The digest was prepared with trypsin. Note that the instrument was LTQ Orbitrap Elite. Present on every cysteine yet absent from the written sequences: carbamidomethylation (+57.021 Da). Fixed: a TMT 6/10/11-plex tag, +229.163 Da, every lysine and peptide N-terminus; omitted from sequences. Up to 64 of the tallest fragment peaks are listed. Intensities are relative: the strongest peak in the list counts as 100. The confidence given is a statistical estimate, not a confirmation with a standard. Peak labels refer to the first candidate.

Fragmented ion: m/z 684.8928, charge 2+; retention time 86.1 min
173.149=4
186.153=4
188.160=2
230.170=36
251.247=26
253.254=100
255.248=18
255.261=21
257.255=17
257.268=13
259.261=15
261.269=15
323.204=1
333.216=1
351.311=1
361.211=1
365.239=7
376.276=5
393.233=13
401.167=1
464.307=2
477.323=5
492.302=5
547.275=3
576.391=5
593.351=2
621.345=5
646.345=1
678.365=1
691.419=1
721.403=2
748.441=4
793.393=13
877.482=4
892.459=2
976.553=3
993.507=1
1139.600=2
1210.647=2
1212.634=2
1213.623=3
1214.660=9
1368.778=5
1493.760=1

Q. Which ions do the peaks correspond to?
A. 230.170 = intact tag, 365.239 = a1, 376.276 = y1, 393.233 = b1, 401.167 = internal VEGD, 464.307 = a2, 477.323 = y2, 492.302 = b2, 576.391 = y3, 593.351 = a3, 621.345 = b3, 678.365 = b4, 691.419 = y4, 748.441 = y5, 793.393 = b5, 877.482 = y6, 892.459 = b6, 976.553 = y7, 993.507 = b7, 1368.778 = parent

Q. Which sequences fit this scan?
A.
1. YVEGDVTK | 0.99

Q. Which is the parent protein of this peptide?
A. T-complex protein 1 subunit theta (MGAL_10B079740, A0A8B6CDY5), residues 226 to 233.

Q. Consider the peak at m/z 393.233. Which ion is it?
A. The peak at m/z 393.233 is assigned to b1, which represents the first residue (Y), charge 1+.